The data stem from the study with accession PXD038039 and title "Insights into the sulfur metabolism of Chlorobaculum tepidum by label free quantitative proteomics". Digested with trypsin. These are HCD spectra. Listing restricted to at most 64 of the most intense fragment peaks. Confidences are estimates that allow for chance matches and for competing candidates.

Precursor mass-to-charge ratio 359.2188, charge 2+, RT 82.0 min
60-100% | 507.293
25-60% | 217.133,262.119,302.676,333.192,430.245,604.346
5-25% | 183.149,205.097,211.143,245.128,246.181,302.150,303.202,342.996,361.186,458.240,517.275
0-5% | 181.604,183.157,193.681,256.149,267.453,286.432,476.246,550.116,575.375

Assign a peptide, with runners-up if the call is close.
1) LPFGGVK (0.90)

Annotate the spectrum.
a2 183.149, internal-FG 205.097, b2 211.143, internal-PF-CO 217.133, internal-PF 245.128, y2 246.181, internal-FGG 262.119, internal-PFG 302.150, y6++ 302.676, y3 303.202, internal-FGGV 361.186, internal-PFGGV 458.240, y5 507.293, y6 604.346

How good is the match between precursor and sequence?
Computed m/z 359.2183, giving +1.3 ppm error.

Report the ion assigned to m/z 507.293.
The annotation at m/z 507.293 is y5, which stands for the last 5 residues (FGGVK), charge 1+.

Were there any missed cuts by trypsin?
No.

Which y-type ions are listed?
y2, y3, y5 and y6.